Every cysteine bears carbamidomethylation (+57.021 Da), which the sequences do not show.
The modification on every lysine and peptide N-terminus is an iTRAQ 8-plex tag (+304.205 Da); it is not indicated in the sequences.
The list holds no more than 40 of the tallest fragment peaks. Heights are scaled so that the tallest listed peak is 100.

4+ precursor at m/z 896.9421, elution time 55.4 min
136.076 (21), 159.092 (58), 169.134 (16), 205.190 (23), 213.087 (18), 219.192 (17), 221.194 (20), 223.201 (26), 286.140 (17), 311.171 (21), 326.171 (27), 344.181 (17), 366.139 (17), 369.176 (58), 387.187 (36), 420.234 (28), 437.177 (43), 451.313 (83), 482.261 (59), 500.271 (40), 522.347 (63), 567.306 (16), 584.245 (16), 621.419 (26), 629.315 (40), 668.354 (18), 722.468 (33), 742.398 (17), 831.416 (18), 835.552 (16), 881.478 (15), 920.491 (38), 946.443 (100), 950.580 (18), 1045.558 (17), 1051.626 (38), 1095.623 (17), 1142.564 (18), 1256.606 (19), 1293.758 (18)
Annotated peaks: 451.313 is y(1) | 1045.558 is y(6) | 920.491 is y(13)++ | 420.234 is b(1) | 567.306 is b(2) | 668.354 is b(3) | 831.416 is b(4) | 946.443 is b(5) | 1142.564 is b(7) | 1256.606 is b(8) | 311.171 is PVN internal | 326.171 is PDL internal | 136.076 is Y immonium | 159.092 is W immonium
Interpretation: DFTYDPVNWGDMPDLINELHN(deam)DNIK
Confidence: tentative, 55%
Next best: DFTYDPVNWGDMPDLINELHNDN(deam)IK [speculative, 30%]
Protein: Alpha glucosidase (C7M84_017722, A0A423SJF6)
Position in protein: 354-378
Species: Penaeus vannamei
Measured neutral mass: 3583.739 Da

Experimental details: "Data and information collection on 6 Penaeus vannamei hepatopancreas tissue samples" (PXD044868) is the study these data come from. The material is from Penaeus vannamei. Sample details: material: hepatopancreas; treatment: white spot syndrome virus infection; time: 12 h post infection. The peptides result from digestion with trypsin. MS used: Q Exactive HF.